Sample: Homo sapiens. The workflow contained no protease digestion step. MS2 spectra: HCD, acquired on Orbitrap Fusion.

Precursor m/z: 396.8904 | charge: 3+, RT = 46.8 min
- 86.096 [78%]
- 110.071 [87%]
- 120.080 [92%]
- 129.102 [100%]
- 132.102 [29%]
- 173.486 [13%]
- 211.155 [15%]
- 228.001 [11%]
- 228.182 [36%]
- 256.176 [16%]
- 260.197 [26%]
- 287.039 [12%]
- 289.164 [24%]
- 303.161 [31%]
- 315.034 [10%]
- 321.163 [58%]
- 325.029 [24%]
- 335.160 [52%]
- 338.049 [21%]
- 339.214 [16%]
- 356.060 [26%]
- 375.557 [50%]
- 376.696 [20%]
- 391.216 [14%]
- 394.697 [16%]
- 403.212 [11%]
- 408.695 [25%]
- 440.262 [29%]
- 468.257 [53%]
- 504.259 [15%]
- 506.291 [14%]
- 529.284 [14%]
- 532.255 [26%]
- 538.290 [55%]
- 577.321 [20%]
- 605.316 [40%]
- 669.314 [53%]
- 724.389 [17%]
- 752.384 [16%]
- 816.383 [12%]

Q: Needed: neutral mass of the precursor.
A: 1187.649 Da, from (m/z − 1.00728) × 3.

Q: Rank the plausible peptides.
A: RVM[Oxidation]EHFIKL
Chance of being right: 99%
Competing matches: n/a

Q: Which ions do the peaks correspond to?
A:
b(2)-NH3²⁺: 120.080
H immonium: 110.071
L/I immonium: 86.096
b(4)-CH4SO: 468.257
b(5): 669.314
b(5)²⁺: 335.160
precursor-CH4SO³⁺: 375.557
b(5)-CH4SO: 605.316
a(2): 228.182
y(1): 132.102
y(2): 260.197
b(4): 532.255
b(6)²⁺: 408.695
b(2): 256.176
b(6)-CH4SO: 752.384
b(3)-CH4SO: 339.214
a(4): 504.259
precursor-NH3³⁺: 391.216
b(8)²⁺: 529.284
b(6): 816.383
b(3): 403.212

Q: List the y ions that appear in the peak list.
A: y1 and y2.